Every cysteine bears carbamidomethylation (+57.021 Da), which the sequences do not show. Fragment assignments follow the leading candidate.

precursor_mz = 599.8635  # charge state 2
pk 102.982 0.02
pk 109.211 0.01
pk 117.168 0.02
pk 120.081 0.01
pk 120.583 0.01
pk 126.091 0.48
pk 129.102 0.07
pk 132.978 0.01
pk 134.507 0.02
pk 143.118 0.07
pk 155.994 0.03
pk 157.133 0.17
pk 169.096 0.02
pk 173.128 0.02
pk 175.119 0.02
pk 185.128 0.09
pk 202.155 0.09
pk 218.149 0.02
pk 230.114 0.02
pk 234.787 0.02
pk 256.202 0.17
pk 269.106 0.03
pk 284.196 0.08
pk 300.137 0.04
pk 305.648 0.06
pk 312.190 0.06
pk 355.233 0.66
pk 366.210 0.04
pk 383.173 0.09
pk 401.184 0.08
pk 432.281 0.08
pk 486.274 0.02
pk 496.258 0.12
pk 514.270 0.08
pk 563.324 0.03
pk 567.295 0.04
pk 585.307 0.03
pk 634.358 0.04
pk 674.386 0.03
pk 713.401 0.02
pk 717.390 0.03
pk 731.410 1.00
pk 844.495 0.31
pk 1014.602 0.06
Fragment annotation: 126.091 [Imm-K(ac)-NH3], 129.102 [y1-H2O], 143.118 [Imm-K(ac)], 157.133 [a2], 169.096 [internal-PA], 185.128 [b2], 218.149 [y2], 256.202 [internal-LK(+42.01)-CO], 284.196 [internal-LK(+42.01)], 300.137 [internal-PAM], 355.233 [b3], 366.210 [y7²⁺], 401.184 [internal-PAMT], 432.281 [y4], 514.270 [internal-PAMTI], 563.324 [y5], 585.307 [internal-PAMTIA], 634.358 [y6], 713.401 [y7-H2O], 731.410 [y7], 844.495 [y8], 1014.602 [y9]
Rank 1: ALK(+42.01)IPAMTIAK, high
Modified residues: acetylation on K3
Theoretical neutral mass: 1197.7155 Da
Intensity explained: 82%
Taxon: Mus musculus

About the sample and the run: The sample analysed here came from Mus musculus. Conditions of this sample: genotype: PABPN1 knockdown (shRNA); extract: acetyl-lysine peptide enrichment. The digesting enzyme was trypsin. Instrument | Q Exactive.